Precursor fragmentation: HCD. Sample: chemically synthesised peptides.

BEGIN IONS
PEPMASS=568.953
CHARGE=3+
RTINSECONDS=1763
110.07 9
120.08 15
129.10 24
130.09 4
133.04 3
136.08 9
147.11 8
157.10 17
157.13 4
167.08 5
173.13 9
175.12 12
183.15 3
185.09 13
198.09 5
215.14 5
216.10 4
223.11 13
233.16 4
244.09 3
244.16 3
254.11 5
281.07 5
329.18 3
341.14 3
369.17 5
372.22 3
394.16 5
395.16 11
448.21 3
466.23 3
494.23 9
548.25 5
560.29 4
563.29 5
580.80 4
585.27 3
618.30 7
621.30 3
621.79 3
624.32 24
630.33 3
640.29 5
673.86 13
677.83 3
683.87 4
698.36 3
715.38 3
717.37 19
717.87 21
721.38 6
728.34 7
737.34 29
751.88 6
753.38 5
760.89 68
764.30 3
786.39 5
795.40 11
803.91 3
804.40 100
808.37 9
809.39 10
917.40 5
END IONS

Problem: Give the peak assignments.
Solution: 175.12: y1 +R, 618.30: y5, 580.80: y9^2+, 624.32: y10^2+ +S, 673.86: y11^2+ +V, 717.37: y12^2+ +S, 760.89: y13^2+ +S, 804.40: y14^2+ +S, 185.09: b2 +PS, 917.40: y7-NH3, 751.88: y13-H2O^2+, 795.40: y14-H2O^2+, 167.08: b2-H2O, 254.11: b3-H2O, 341.14: b4-H2O, 157.10: a2, 133.04: imm. C(cam), 717.87: y12^2+ 13C

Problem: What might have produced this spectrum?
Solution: PSSSVSLLC[Carbamidomethyl]RPVC[Carbamidomethyl]SR
Estimated probability: 0.99